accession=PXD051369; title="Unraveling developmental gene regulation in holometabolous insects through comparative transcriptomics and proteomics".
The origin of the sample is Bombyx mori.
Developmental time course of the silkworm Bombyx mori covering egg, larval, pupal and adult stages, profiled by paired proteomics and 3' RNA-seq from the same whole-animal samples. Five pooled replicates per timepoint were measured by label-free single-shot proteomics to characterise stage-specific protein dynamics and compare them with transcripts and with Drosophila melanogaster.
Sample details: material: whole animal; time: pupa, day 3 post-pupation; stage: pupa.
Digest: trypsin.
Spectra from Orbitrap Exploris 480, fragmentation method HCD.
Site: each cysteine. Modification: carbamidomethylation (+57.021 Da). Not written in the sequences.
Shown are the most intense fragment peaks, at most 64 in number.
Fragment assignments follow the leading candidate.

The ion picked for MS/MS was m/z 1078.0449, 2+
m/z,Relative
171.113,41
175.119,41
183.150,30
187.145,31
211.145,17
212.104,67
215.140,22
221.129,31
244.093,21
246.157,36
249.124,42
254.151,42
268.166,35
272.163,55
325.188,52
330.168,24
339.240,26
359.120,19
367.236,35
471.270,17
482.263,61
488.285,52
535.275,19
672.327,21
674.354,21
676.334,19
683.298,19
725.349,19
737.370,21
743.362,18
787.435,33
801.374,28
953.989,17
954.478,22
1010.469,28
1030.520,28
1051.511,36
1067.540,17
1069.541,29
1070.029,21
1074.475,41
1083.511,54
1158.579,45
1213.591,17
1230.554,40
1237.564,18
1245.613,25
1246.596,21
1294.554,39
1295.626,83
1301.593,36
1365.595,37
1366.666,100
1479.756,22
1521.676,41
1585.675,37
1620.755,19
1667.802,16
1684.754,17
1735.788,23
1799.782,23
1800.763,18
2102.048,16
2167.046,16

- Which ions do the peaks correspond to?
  {"175.119": "y1 +R", "246.157": "y2 +A", "488.285": "y4 +LE", "674.354": "y6 +AD", "787.435": "y7 +I", "1030.520": "y9 +QD", "1158.579": "y10 +Q", "1295.626": "y11 +H", "1366.666": "y12 +A", "1479.756": "y13 +I", "953.989": "y17^2+", "249.124": "b2 +TF", "676.334": "b6", "1667.802": "b15", "221.129": "a2", "1069.541": "precursor-17^2+"}

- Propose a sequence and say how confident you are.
  TFLQDAIAHQQDIADLEAR
Probability correct: 0.99
Other candidates: none
Probably co-isolated: VATLDDQPNLPIGVDVGYAGYGTDEHGGVM(+15.99)R [z=3] - b2 171.113, b3 272.163, y6 672.327, b7 743.362, y7 801.374, b10 1067.540, y12 1294.554, y13 1365.595, y15 1585.675, y16 1684.754, y17 1799.782